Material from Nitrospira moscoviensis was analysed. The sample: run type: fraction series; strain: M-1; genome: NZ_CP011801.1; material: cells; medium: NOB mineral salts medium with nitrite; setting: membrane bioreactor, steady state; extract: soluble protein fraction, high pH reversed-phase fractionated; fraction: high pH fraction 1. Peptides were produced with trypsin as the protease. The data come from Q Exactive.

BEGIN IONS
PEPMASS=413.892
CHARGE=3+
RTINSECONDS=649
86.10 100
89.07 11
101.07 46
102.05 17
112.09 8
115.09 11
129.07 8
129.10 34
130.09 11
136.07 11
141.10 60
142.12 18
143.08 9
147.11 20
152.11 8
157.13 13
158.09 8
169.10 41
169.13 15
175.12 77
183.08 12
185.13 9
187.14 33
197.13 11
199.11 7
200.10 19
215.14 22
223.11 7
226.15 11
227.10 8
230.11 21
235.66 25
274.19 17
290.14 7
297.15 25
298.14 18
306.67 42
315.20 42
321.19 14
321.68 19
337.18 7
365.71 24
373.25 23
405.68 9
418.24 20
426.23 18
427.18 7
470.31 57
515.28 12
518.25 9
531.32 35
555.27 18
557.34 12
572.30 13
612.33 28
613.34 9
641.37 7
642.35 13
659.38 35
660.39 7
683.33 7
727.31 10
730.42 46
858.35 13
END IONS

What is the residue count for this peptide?
It has 11 residues.

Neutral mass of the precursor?
1238.654 Da, the result of (m/z minus 1.00728) times 3.

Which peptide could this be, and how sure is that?
KPEAEQSPVVR (confident, 99%)

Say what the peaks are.
| m/z | ion |
|---|---|
| 175.12 | y1 |
| 274.19 | y2 |
| 373.25 | y3 |
| 470.31 | y4 |
| 235.66 | y4^2 |
| 557.34 | y5 |
| 226.15 | b2 |
| 426.23 | b4 |
| 555.27 | b5 |
| 683.33 | b6 |
| 158.09 | y1-NH3 |
| 337.18 | b3-H2O |
| 169.10 | b3-H2O^2 |
| 298.14 | int(PEA) |
| 427.18 | int(PEAE) |
| 101.07 | immonium Q |
| 102.05 | immonium E |
| 112.09 | immonium R-NH3 |

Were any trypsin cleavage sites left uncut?
No.

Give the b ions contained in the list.
b2, b4, b5 and b6.

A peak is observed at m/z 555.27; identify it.
The signal at m/z 555.27 corresponds to b5, namely the first 5 residues (KPEAE), charge 1+.

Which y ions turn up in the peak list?
y1, y2, y3, y4 and y5.